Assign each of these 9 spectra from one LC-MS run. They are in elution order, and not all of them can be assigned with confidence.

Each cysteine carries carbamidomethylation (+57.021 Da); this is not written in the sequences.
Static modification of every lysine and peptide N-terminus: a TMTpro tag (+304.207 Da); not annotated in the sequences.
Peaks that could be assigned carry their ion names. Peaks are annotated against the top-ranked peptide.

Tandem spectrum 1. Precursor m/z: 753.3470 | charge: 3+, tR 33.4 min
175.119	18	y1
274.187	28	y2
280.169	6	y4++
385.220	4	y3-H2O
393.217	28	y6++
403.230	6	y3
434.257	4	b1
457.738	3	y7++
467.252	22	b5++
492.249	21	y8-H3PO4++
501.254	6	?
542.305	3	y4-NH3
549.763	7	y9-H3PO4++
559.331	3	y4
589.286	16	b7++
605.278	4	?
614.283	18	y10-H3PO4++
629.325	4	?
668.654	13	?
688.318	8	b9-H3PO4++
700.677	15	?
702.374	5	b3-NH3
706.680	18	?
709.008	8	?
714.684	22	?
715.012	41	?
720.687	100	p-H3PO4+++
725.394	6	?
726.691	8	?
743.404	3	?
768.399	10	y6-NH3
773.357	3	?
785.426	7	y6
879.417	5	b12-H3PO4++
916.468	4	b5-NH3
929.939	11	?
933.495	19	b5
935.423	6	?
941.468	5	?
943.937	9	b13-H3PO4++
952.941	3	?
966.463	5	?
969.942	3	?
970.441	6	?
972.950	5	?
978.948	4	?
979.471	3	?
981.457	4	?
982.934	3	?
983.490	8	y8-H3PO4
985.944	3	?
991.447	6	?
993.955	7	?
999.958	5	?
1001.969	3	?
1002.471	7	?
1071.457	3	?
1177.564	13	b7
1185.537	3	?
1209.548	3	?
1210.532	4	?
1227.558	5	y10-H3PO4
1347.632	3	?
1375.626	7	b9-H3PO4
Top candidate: EREVDEDS[Phospho]EPEREVR 0.99
Calculated mass: 2257.0184 Da | Explained intensity: 60% | Order not fixed by the main ion series: R2-D5, E6-D7, P10-E11

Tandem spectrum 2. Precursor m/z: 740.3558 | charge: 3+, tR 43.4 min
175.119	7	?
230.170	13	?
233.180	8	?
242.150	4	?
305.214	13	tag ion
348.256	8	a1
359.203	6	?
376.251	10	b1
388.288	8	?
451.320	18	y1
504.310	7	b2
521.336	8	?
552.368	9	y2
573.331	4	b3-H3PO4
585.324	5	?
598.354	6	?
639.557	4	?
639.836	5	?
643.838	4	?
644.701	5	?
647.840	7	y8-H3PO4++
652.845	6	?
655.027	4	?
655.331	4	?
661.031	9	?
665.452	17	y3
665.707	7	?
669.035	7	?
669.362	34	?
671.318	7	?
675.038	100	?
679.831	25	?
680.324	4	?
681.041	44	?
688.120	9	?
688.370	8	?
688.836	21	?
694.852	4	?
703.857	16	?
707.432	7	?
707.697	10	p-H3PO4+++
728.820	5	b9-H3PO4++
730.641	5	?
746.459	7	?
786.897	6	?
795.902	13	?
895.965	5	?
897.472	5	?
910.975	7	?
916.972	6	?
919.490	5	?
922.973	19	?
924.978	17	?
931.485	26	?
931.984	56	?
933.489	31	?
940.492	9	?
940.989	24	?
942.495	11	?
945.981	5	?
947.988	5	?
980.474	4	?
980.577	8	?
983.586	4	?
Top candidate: AQS[Phospho]RS[Phospho]RECDITK 0.90
Calculated mass: 2218.0464 Da | Explained intensity: 14% | Order not fixed by the main ion series: S3-D9

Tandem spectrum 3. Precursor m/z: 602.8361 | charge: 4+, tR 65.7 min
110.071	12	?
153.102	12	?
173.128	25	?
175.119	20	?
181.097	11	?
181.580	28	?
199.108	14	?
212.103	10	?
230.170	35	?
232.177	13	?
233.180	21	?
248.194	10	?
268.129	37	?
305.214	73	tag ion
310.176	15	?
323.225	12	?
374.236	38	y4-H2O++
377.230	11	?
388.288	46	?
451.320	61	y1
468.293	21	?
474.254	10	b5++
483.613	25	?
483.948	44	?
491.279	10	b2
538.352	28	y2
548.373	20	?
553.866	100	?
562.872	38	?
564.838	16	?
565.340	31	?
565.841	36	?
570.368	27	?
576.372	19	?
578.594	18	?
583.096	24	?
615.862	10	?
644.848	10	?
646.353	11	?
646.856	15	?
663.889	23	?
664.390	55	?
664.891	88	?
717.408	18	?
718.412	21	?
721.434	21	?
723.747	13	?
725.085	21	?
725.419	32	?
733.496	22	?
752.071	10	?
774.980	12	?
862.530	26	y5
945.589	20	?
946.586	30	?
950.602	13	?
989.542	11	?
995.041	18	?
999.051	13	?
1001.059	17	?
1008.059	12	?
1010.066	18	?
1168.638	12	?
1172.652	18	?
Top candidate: GEWNRKS[Phospho]PNLSK 0.90
Calculated mass: 2407.3195 Da | Explained intensity: 16% | Order not fixed by the main ion series: G1-E2, W3-R5, K6-S7, P8-L10

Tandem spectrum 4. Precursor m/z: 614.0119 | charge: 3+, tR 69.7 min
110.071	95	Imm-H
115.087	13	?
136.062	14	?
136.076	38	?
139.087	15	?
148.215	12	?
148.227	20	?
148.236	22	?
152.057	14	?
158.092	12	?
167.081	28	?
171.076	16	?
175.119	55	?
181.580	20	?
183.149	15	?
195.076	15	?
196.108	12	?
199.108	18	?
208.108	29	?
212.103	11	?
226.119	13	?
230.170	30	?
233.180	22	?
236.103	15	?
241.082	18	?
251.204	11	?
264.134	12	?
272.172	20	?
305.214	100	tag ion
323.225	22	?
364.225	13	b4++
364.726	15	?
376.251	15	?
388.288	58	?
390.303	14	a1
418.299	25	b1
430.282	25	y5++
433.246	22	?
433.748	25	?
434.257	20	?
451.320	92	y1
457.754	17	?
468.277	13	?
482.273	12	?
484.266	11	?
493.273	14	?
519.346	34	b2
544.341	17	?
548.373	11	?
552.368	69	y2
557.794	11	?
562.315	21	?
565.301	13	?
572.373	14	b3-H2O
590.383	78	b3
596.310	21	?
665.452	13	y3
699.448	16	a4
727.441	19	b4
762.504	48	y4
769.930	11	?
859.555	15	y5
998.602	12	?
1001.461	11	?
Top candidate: ITAHSS[Phospho]PPLTK 0.70 or ITAHS[Phospho]SPPLTK 0.30
Same sequence; the site is what is uncertain.

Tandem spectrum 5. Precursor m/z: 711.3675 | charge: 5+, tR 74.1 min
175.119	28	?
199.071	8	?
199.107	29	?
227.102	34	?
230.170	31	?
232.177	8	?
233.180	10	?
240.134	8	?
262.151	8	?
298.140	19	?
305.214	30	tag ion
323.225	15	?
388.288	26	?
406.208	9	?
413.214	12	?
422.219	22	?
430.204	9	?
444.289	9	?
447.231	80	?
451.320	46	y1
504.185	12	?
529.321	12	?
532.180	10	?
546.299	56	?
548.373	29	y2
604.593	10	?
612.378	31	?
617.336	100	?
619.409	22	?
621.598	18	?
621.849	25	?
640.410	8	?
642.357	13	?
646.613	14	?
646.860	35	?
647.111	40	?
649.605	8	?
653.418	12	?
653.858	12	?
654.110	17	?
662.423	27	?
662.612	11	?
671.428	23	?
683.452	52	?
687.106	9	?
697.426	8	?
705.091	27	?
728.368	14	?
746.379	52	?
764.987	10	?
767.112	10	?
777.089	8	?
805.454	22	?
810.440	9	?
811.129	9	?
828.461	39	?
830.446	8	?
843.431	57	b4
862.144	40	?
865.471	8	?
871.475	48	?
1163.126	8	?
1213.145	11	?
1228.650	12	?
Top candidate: LT[Phospho]MLESPLEGISHYHINLDETQVPK 0.45 or LTMLES[Phospho]PLEGISHYHINLDETQVPK 0.10 or TS[Phospho]LWRKNANGGYVCNACGLYQK 0.10

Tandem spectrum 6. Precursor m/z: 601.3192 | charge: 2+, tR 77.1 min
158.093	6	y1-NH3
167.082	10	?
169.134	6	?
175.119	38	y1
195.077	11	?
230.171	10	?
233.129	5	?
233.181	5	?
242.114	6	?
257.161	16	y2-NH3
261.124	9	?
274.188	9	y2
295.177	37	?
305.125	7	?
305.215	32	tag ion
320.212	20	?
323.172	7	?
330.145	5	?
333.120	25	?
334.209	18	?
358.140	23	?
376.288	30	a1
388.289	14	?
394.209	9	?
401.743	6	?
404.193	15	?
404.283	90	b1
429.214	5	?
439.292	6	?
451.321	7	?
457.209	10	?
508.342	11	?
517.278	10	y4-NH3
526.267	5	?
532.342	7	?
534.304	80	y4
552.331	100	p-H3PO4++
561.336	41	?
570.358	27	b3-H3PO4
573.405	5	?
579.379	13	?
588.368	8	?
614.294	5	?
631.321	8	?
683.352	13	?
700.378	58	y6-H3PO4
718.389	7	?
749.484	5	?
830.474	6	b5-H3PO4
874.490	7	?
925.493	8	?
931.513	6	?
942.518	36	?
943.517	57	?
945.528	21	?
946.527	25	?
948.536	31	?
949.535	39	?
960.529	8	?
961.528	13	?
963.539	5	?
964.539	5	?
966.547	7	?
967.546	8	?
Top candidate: VPS[Phospho]PYVR 0.99
Calculated mass: 1200.6229 Da | Explained intensity: 42% | Order not fixed by the main ion series: P2-S3, P4-Y5

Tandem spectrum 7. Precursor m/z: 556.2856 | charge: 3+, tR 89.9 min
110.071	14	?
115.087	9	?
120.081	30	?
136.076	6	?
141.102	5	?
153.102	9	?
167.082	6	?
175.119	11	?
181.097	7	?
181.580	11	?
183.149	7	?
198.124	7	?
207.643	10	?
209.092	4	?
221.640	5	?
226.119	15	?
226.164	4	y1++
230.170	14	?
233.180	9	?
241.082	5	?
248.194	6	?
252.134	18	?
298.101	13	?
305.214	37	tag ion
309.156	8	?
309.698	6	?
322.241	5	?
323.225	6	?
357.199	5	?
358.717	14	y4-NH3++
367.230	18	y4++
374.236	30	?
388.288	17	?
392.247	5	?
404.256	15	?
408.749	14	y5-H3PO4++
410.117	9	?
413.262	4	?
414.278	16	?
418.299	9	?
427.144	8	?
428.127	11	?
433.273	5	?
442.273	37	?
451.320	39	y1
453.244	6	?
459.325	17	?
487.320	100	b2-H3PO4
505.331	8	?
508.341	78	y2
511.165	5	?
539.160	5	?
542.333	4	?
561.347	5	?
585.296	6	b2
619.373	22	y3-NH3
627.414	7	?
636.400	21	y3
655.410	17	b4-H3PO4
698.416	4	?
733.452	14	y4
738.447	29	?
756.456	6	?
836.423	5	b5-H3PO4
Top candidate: S[Phospho]LPAT[Phospho]PQGK 0.99
Calculated mass: 1665.8389 Da | Explained intensity: 43% | Order not fixed by the main ion series: S1-L2, P3-T5

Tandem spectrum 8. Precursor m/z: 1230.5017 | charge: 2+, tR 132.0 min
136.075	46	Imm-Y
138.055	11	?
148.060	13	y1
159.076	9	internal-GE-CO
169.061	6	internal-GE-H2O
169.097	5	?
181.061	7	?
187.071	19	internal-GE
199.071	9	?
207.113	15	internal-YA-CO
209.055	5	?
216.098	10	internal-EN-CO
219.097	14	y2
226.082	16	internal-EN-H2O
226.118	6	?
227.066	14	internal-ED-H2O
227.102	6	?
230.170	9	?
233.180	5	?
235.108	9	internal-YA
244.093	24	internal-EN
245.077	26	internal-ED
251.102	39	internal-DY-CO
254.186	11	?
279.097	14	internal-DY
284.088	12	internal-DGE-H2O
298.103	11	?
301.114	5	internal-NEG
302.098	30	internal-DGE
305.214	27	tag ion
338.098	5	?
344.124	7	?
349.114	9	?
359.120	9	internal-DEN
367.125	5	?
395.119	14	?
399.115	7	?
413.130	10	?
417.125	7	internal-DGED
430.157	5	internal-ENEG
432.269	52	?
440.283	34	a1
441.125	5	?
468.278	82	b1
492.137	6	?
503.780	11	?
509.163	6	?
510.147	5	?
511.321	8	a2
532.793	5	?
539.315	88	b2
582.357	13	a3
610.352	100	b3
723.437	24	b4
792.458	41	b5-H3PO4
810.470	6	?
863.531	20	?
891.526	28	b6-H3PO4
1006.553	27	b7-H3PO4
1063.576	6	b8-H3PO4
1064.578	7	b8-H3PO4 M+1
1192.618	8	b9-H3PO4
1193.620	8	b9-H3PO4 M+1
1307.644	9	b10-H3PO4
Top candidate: YAALS[Phospho]VDGEDENEGEDYAE 0.99
Calculated mass: 2458.9862 Da | Explained intensity: 77% | Order not fixed by the main ion series: S5-Y17

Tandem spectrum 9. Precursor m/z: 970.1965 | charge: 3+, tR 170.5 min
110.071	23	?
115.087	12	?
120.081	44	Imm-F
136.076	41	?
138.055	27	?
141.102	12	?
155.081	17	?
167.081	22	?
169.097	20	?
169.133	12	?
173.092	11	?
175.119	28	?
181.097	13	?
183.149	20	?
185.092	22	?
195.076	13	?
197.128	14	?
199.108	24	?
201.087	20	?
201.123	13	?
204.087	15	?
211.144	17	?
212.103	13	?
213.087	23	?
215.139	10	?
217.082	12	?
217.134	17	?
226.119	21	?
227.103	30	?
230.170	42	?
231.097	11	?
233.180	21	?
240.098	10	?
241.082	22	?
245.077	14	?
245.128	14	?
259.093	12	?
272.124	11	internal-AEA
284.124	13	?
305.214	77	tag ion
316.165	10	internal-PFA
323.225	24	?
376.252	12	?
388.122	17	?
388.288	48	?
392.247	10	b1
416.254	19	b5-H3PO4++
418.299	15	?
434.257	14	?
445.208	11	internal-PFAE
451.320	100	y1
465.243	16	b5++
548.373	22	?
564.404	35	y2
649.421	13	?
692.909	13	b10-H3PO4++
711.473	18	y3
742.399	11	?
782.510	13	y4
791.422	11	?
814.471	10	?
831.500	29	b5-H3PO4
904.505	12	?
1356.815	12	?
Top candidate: SLSRT[Phospho]PETLLPFAEAEAFLK 0.75 or SLS[Phospho]RTPETLLPFAEAEAFLK 0.15
Same sequence; the site is what is uncertain.

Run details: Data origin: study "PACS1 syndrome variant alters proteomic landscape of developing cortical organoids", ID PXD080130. organism=Homo sapiens. Experimental condition: material: cortical organoids. The enzyme used for digestion was trypsin. The mass spectrometer used was Orbitrap Fusion Lumos, with HCD as the fragmentation method.